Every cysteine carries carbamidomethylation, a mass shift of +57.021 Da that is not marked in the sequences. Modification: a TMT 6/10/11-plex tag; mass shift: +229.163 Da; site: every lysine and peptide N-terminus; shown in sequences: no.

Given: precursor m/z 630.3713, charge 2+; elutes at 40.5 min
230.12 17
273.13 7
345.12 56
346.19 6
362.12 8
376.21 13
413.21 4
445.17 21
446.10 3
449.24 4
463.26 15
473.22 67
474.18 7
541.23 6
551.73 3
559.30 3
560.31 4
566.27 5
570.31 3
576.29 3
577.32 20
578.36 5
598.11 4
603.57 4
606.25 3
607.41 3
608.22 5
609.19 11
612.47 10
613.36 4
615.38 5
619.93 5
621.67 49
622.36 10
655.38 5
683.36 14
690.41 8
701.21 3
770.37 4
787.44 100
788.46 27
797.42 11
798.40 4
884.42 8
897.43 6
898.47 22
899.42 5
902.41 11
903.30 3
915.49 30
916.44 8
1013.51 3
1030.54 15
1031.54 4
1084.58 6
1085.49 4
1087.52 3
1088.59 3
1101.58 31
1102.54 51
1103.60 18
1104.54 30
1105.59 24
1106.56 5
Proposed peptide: DQPLNSK
How sure: confident, 99%
Alternative assignments: none close
Modified residues: only the fixed ones
Formula: C49[13C]8H96N12[15N]2O17
Error: -0.5 ppm
Explained intensity: 61%
Bond coverage: 6 of 6
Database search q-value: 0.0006
Protein's organism: Mus musculus
Measured neutral mass: 1258.728 Da
Labelled peaks:
230.12 17 ?
273.13 7 ?
345.12 56 b1
346.19 6 ?
362.12 8 ?
376.21 13 y1
413.21 4 ?
445.17 21 a2
446.10 3 ?
449.24 4 ?
463.26 15 y2
473.22 67 b2
474.18 7 b2+i
541.23 6 ?
551.73 3 ?
559.30 3 y3-H2O
560.31 4 y3-NH3
566.27 5 ?
570.31 3 b3
576.29 3 ?
577.32 20 y3
578.36 5 y3+i
598.11 4 ?
603.57 4 ?
606.25 3 ?
607.41 3 ?
608.22 5 ?
609.19 11 ?
612.47 10 ?
613.36 4 ?
615.38 5 ?
619.93 5 ?
621.67 49 precursor-H2O^2
622.36 10 precursor-NH3^2
655.38 5 a4
683.36 14 b4
690.41 8 y4
701.21 3 ?
770.37 4 y5-NH3
787.44 100 y5
788.46 27 y5+i
797.42 11 b5
798.40 4 b5+i
884.42 8 b6
897.43 6 y6-H2O
898.47 22 y6-NH3
899.42 5 y6-NH3+i
902.41 11 ?
903.30 3 ?
915.49 30 y6
916.44 8 y6+i
1013.51 3 ?
1030.54 15 ?
1031.54 4 ?
1084.58 6 ?
1085.49 4 ?
1087.52 3 ?
1088.59 3 ?
1101.58 31 ?
1102.54 51 ?
1103.60 18 ?
1104.54 30 ?
1105.59 24 ?
1106.56 5 ?

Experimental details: In terms of species, the sample is from Mus musculus. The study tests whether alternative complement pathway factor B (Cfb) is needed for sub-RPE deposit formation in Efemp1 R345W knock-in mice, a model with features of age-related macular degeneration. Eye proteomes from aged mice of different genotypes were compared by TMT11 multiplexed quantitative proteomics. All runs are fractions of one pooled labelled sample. Digestion enzyme: trypsin. Instrument: Orbitrap Fusion Lumos (fragmentation by CID). MS2 resolution: low (0.5 m/z tolerance).